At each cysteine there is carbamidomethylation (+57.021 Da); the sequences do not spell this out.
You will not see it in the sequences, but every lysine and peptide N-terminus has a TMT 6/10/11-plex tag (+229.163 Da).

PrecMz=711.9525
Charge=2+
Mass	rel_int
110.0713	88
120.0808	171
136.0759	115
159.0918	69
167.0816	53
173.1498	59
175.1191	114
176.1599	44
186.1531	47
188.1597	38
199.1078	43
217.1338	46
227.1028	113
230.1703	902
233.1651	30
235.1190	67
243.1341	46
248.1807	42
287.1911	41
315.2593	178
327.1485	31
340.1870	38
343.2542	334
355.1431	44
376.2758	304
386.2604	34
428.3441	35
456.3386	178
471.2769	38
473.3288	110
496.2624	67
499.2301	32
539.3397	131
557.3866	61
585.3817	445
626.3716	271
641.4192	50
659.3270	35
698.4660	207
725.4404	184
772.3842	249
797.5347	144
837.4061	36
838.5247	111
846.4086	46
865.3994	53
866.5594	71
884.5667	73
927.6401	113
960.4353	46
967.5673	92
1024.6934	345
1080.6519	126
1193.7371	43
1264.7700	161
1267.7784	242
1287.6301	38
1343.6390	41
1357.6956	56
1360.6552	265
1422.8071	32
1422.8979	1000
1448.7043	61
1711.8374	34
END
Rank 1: LLEIVSYK
Match confidence: 99%
Mods: only the fixed ones
Formula: C62[13C]8H117N11[15N]2O17
Calculated monoisotopic mass: 1421.8899 Da
Mass error: +0.4 ppm
Cleavages seen: 7 of 7
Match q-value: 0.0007
Protein match: Ubiquitin carboxyl-terminal hydrolase 7 (USP7, Q93009)
Protein positions: 941-948
Organism: Homo sapiens
Measured neutral mass: 1421.890 Da
Order not shown by the fragments: none
Fragment annotation: {"136.0759": "immonium Y", "230.1703": "cleaved tag", "315.2593": "a1", "343.2542": "b1", "376.2758": "y1", "428.3441": "a2", "456.3386": "b2", "539.3397": "y2", "557.3866": "a3", "585.3817": "b3", "626.3716": "y3", "698.4660": "b4", "725.4404": "y4", "797.5347": "b5", "838.5247": "y5", "866.5594": "b6-H2O", "884.5667": "b6", "967.5673": "y6", "1080.6519": "y7", "1422.8979": "precursor"}

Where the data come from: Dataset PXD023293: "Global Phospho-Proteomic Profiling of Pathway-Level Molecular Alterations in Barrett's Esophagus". The biological source of the sample is Homo sapiens. Sample conditions: material: esophageal biopsy; multiplexed: Barrett's esophagus, paired adjacent normal and non-Barrett's control biopsies. Peptides were produced with trypsin as the protease. The instrument used was Q Exactive HF-X. Note that fragments of known charge are reported as if singly charged.